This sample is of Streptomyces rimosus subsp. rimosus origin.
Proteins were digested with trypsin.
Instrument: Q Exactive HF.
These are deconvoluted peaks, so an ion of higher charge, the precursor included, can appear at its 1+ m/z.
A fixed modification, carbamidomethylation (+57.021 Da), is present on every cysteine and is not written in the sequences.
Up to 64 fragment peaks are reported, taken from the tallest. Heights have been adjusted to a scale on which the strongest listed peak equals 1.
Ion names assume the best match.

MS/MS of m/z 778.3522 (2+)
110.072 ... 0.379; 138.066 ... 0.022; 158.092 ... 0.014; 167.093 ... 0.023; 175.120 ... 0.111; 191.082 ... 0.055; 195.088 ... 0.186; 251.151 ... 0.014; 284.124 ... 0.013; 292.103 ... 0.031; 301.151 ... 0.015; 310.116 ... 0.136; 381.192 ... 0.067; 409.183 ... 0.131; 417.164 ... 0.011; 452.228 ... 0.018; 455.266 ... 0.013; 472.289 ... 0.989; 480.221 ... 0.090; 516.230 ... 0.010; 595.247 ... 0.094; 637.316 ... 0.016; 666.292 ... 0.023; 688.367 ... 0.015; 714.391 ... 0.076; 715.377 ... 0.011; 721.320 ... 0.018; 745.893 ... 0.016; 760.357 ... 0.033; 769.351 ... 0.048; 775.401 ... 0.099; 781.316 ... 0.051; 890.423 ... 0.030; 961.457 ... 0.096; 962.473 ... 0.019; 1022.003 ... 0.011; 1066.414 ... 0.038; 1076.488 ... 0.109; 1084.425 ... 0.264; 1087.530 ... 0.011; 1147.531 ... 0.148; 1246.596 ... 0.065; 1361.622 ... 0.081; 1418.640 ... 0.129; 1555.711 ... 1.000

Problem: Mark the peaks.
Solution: {"110.072": "imm. H", "158.092": "y1-NH3", "167.093": "a2", "175.120": "y1", "195.088": "b2", "292.103": "b3-H2O", "310.116": "b3", "381.192": "a4", "409.183": "b4", "452.228": "a5", "455.266": "y4-NH3", "472.289": "y4", "480.221": "b5", "595.247": "b6", "666.292": "b7", "688.367": "y6", "769.351": "precursor-H2O++", "775.401": "y7", "781.316": "b8", "890.423": "y8", "961.457": "y9", "1066.414": "b11-H2O", "1076.488": "y10", "1084.425": "b11", "1147.531": "y11", "1246.596": "y12", "1361.622": "y13", "1418.640": "y14", "1555.711": "precursor"}

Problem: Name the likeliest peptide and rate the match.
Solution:
#1 HGDVADADSTDPSIR (near certain)

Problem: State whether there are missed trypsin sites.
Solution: Zero missed sites.

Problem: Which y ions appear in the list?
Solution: y1, y4, y6, y7, y8, y9, y10, y11, y12, y13 and y14.